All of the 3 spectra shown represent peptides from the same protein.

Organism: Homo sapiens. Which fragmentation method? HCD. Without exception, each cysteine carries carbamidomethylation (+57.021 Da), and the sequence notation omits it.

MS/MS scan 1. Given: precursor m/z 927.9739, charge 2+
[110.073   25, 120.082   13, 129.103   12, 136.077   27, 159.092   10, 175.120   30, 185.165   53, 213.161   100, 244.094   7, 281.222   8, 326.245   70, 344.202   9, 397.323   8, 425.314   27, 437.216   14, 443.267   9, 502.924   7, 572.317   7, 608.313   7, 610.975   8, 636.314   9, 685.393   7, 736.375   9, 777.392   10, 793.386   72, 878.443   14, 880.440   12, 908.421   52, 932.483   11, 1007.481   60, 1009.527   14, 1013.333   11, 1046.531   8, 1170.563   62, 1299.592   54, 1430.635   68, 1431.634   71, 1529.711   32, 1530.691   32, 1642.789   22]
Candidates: {"IVLVMEYVDGGELFDR": 0.99}
Peak identities: 120.082 (imm(F)), 136.077 (imm(Y)), 175.120 (y1), 185.165 (a2), 213.161 (b2), 244.094 (int. GGE), 326.245 (b3), 344.202 (int. LVM), 425.314 (b4), 437.216 (y3), 685.393 (b6), 736.375 (y6), 793.386 (y7), 908.421 (y8), 1007.481 (y9), 1170.563 (y10), 1299.592 (y11), 1430.635 (y12), 1431.634 (y12 M+1), 1529.711 (y13), 1642.789 (y14)

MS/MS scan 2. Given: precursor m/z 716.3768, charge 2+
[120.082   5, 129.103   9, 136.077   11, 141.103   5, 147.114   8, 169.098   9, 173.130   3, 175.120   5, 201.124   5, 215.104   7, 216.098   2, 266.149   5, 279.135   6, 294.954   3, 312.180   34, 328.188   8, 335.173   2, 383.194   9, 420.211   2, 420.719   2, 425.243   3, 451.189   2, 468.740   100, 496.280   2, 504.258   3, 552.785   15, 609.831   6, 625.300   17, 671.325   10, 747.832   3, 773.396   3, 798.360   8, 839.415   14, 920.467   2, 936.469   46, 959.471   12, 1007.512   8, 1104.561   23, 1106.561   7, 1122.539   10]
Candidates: {"VDIPAPPAPFDHR": 0.99}
Peak identities: 120.082 (imm(F)), 141.103 (int. PA-CO), 169.098 (int. PA), 175.120 (y1), 215.104 (b2), 266.149 (int. PAP), 312.180 (y2), 328.188 (b3), 420.211 (y7^2), 425.243 (b4), 468.740 (y8^2), 496.280 (b5), 504.258 (y9^2), 552.785 (y10^2), 625.300 (int. PPAPFD), 671.325 (y5), 839.415 (y7), 936.469 (y8), 1007.512 (y9), 1104.561 (y10)

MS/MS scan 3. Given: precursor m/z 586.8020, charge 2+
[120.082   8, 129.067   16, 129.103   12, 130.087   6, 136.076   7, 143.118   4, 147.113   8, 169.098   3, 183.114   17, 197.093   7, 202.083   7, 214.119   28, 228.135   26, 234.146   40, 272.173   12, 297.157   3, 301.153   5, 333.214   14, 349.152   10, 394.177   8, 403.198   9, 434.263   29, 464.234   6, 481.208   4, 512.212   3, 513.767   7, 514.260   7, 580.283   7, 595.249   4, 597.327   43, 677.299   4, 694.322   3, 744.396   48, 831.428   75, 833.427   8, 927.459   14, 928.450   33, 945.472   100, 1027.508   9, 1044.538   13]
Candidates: {"GAVNSFYTVSK": 0.99}
Peak identities: 120.082 (imm(F)), 129.067 (b2), 129.103 (y1-H2O), 130.087 (y1-NH3), 136.076 (imm(Y)), 147.113 (y1), 202.083 (int. NS), 214.119 (int. VN), 228.135 (b3), 234.146 (y2), 301.153 (int. VNS), 333.214 (y3), 349.152 (int. NSF), 434.263 (y4), 464.234 (y8-H2O^2), 513.767 (y9-H2O^2), 514.260 (y9-NH3^2), 597.327 (y5), 744.396 (y6), 831.428 (y7), 927.459 (y8-H2O), 928.450 (y8-NH3), 945.472 (y8), 1027.508 (y9-NH3), 1044.538 (y9)

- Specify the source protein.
  Myosin light chain kinase family member 4 (MYLK4, Q86YV6).

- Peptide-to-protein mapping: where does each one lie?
  VDIPAPPAPFDHR (79-91), GAVNSFYTVSK (98-108), IVLVMEYVDGGELFDR (176-191).

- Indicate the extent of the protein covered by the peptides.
  40 of its 388 residues (10%).